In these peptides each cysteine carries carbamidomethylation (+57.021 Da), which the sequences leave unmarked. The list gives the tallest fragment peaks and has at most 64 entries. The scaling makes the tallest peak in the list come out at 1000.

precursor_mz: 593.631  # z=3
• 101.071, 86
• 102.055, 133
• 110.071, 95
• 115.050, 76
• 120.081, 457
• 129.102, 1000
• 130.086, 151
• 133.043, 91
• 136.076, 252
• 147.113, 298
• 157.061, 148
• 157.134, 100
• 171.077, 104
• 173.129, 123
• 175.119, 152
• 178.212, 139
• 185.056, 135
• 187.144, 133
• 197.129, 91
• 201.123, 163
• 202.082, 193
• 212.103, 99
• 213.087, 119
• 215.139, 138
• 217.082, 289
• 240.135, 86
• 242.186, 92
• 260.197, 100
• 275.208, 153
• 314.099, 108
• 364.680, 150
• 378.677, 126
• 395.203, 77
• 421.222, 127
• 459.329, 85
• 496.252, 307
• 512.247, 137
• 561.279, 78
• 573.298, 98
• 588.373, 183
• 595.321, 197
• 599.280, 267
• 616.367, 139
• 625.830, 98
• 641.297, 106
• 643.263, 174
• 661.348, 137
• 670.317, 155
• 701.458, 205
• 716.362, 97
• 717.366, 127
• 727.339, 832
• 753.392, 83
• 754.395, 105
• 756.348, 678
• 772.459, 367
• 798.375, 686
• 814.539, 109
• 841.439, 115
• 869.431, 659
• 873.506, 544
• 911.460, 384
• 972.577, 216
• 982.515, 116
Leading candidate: NPDTVN[Deamidated]LLS[Phospho]N[Deamidated]QKILK
Probability: 0.35
Runners-up: N[Deamidated]PDTVNLLS[Phospho]N[Deamidated]QKILK, 0.25; N[Deamidated]PDTVN[Deamidated]LLS[Phospho]NQKILK, 0.15; none of these, 0.25
Measured neutral mass: 1777.871 Da
Interpreted peaks, assuming the first: Imm-Q = 101.07; y1-H2O = 129.10; y1-NH3 = 130.09; y1 = 147.11; y3++ = 187.14; b2 = 212.10; y2-H2O = 242.19; y2 = 260.20; y7 = 911.46

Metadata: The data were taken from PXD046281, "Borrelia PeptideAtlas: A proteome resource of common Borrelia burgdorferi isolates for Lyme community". Sample organism: Borreliella burgdorferi. The sample: run type: fraction series; strain: B31-5A4; extract: total proteome, high pH reversed-phase fractionation; fraction: fraction 13.